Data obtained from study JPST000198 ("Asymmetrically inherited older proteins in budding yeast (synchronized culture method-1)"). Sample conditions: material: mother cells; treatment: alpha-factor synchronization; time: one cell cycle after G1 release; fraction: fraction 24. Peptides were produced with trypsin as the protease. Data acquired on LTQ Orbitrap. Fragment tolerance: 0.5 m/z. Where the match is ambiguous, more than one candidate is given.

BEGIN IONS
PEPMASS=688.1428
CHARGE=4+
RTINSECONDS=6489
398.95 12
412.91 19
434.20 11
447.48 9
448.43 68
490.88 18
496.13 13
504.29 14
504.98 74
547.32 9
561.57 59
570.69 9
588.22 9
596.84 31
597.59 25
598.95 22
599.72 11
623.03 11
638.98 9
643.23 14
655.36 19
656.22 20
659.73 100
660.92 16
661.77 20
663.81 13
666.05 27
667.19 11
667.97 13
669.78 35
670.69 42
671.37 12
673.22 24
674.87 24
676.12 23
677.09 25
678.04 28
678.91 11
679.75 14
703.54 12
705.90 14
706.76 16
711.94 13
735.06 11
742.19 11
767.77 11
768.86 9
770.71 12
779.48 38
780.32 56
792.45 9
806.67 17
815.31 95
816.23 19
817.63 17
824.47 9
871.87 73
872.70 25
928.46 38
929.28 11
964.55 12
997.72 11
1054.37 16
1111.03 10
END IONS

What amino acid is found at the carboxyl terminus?
K, that is, lysine.

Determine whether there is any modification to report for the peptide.
None to report.

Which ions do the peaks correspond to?
655.36 = y12++, 705.90 = y13++ +T, 779.48 = y14++ +F, 815.31 = y15++ +A, 871.87 = y16++ +L, 928.46 = y17++ +L, 824.47 = b7, 412.91 = b7++, 448.43 = b8++ +A, 504.98 = b9++ +L, 561.57 = b10++ +L, 596.84 = b11++ +A, 670.69 = b12++ +F, 997.72 = b18++, 1054.37 = b19++ +L

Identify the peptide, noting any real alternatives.
DGQTREHALLAFTLGVRQLIVAVNK
Certainty: 0.99

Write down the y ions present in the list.
y12, y13, y14, y15, y16 and y17.

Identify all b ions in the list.
b7, b8, b9, b10, b11, b12, b18 and b19.